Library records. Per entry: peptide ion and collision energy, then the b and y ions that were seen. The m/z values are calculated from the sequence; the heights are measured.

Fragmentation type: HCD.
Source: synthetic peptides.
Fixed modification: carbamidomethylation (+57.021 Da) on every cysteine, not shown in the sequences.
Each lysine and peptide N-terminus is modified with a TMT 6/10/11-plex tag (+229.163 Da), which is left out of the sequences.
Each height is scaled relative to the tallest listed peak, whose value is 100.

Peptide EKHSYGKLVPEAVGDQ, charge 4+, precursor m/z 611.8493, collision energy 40
pic 577.357 / 100 b9 3+
pic 544.334 / 66 b8 3+
pic 147.076 / 61 y1
pic 652.722 / 52 b11 3+
pic 506.640 / 25 b7 3+
pic 262.103 / 17 y2
pic 676.401 / 17 b12 3+
pic 427.268 / 12 b3 2+
pic 865.532 / 11 b9 2+
pic 470.784 / 10 b4 2+
pic 815.998 / 10 b8 2+
pic 759.456 / 8 b7 2+
pic 319.125 / 7 y3
pic 359.213 / 6 b1
pic 358.739 / 5 b2 2+
pic 552.316 / 4 b5 2+
pic 978.580 / 4 b11 2+
pic 418.193 / 3 y4
pic 580.827 / 3 b6 2+
pic 609.708 / 3 b10 3+
pic 716.471 / 2 b2
pic 853.530 / 2 b3
pic 709.424 / 1 b13 3+
pic 728.431 / 1 b14 3+
pic 766.774 / 1 b15 3+
pic 1014.098 / 1 b12 2+

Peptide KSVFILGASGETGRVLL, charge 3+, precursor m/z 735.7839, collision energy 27
pic 573.886 / 100 b6 2+
pic 517.344 / 88 b5 2+
pic 637.915 / 62 b8 2+
pic 602.397 / 50 b7 2+
pic 1059.579 / 50 y11
pic 460.802 / 38 b4 2+
pic 681.431 / 38 b9 2+
pic 387.268 / 25 b3 2+
pic 774.464 / 25 b11 2+
pic 844.489 / 25 y8
pic 931.521 / 25 y9
pic 658.425 / 12 y6
pic 1002.558 / 12 y10
pic 1172.663 / 12 y12

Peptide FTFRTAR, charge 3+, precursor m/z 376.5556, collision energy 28
pic 478.286 / 100 b2
pic 347.204 / 92 y3
pic 477.274 / 44 b6 2+
pic 175.119 / 40 y1
pic 391.232 / 40 b4 2+
pic 246.156 / 23 y2
pic 441.755 / 19 b5 2+
pic 625.355 / 19 b3
pic 325.690 / 15 y5 2+
pic 174.106 / 6 y3 2+
pic 252.156 / 4 y4 2+

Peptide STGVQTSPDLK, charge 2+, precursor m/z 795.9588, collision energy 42
pic 489.360 / 100 y2
pic 475.271 / 68 b3
pic 376.276 / 56 y1
pic 574.340 / 48 b4
pic 701.440 / 43 y4
pic 702.398 / 40 b5
pic 317.202 / 39 b1
pic 418.250 / 23 b2
pic 803.446 / 17 b6
pic 788.472 / 16 y5
pic 890.478 / 12 b7
pic 1102.558 / 11 b9
pic 889.519 / 10 y6
pic 604.387 / 6 y3
pic 1017.578 / 4 y7
pic 1173.668 / 2 y9
pic 1215.642 / 1 b10
pic 1274.715 / 1 y10